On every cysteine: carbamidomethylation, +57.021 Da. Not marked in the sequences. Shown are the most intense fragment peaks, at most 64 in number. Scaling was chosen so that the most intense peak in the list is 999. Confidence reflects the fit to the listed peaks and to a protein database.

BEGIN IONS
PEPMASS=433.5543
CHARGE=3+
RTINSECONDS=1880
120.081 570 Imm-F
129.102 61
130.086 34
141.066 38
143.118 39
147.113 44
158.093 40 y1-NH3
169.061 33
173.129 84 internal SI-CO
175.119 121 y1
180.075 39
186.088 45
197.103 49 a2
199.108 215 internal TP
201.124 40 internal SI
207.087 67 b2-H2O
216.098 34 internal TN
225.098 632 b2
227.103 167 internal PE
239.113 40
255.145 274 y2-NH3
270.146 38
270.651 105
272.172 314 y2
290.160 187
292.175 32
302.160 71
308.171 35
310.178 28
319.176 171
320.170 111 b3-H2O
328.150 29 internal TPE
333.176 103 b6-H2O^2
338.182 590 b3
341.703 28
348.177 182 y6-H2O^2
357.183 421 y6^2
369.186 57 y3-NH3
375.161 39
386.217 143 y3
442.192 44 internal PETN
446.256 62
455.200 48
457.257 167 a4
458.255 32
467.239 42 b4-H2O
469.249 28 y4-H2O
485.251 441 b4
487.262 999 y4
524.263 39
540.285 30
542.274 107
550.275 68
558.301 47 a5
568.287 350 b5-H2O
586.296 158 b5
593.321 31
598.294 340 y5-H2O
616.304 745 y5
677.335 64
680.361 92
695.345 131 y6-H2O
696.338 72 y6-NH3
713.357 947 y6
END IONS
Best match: HSIFTPETNPR
Chance of being right: 99%
Error: -0.3 ppm
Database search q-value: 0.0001
From protein: Plasminogen (PLG, P00747)
Protein's organism: Homo sapiens
Precursor neutral mass: 1297.641 Da

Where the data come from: Sample from Homo sapiens. The study compares the secreted proteome of human bone marrow mesenchymal stromal cells with that of leukocyte- and platelet-rich fibrin, an established growth-factor therapy, in the context of wound healing and regeneration. Conditioned media from three donors per group were analysed by label-free quantitative proteomics, with an additional pooled sample per group. Sample details: material: L-PRF conditioned medium; extract: conditioned medium, 3 kDa ultrafiltration. The peptides come from proteins digested with trypsin. Fragment spectra were generated by HCD and measured on LTQ Orbitrap Elite.